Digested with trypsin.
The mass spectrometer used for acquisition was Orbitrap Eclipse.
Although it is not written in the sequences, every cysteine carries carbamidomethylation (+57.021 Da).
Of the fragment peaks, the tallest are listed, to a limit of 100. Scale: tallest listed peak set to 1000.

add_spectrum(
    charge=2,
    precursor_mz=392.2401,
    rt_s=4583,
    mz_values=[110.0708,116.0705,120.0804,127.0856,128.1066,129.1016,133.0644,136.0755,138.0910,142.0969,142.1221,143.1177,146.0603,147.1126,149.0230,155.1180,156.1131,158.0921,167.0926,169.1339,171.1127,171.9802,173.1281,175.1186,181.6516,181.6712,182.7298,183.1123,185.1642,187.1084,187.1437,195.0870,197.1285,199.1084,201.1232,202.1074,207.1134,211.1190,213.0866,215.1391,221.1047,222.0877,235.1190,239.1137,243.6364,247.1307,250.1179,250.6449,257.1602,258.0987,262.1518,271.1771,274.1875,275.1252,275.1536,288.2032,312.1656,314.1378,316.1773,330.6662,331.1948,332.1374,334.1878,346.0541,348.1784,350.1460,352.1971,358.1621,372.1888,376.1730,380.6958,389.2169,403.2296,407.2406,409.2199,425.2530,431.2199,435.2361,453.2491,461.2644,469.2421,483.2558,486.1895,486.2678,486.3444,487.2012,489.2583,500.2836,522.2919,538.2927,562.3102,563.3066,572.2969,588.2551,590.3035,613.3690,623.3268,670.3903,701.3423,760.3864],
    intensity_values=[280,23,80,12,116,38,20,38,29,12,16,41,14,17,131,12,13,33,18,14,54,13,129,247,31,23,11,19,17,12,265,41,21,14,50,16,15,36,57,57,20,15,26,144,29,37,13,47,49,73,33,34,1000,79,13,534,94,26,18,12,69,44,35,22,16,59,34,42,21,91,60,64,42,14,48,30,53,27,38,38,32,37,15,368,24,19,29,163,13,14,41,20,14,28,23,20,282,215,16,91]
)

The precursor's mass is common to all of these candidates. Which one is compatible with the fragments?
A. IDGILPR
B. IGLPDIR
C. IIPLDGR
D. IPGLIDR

It is B, IGLPDIR. Match counts for b and y ions: 2 for A, 8 for B, 2 for C and 3 for D.

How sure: very strong
Interpreted peaks: {"288.20": "y2", "175.12": "y1", "670.39": "y6", "500.28": "y4", "171.11": "b2", "250.64": "y4++", "403.23": "y3", "143.12": "a2", "483.26": "y4-NH3", "271.18": "y2-NH3", "158.09": "y1-NH3", "613.37": "y5"}
Probable co-eluting peptide: VTITHHPDVR, 3+, precursor 392.22. Ions: b2 201.12, y2 274.19, y3 389.22, y4 486.27, y5 623.33, y6 760.39